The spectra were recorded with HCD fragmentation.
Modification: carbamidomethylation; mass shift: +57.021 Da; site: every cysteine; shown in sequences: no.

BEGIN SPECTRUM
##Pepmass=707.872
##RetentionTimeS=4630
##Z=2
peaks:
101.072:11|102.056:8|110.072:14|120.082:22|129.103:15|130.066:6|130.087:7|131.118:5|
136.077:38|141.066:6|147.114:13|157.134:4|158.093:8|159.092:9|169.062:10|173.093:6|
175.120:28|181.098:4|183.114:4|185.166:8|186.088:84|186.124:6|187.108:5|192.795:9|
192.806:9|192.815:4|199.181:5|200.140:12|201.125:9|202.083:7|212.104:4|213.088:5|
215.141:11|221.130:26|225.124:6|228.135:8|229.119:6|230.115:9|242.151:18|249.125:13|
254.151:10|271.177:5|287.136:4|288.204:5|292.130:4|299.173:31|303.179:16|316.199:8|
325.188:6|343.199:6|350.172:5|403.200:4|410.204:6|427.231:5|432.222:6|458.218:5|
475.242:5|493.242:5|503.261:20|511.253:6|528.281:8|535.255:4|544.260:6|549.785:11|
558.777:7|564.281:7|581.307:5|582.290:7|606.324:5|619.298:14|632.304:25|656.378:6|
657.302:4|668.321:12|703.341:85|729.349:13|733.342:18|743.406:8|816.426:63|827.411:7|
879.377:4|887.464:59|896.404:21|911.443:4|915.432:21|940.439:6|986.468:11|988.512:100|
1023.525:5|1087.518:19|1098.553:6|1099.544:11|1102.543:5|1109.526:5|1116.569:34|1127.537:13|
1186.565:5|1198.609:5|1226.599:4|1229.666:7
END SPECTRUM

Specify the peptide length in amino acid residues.
It has 13 residues.

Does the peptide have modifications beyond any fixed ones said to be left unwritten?
No modification to report.

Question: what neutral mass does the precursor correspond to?
1413.729 Da, i.e. (m/z − 1.00728) × 2.

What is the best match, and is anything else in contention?
- ANLQTAIAEAEQR (very high)

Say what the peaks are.
101.072: imm(Q), 102.056: imm(E), 158.093: a2, 169.062: b2-17, 173.093: int TA, 175.120: y1, 186.088: b2, 200.140: int NL-28, 212.104: int QT-18, 228.135: int NL, 230.115: int QT, 242.151: int LQ, 271.177: a3, 299.173: b3, 303.179: y2, 325.188: int LQT-18, 343.199: int LQT, 410.204: b4-17, 427.231: b4, 432.222: y3, 503.261: y4, 511.253: b5-17, 528.281: b5, 549.785: y10-18^2, 581.307: b6-18, 582.290: b6-17, 606.324: y11-18^2, 632.304: y5, 703.341: y6, 816.426: y7, 887.464: y8, 988.512: y9, 1098.553: y10-18, 1099.544: y10-17, 1116.569: y10, 1229.666: y11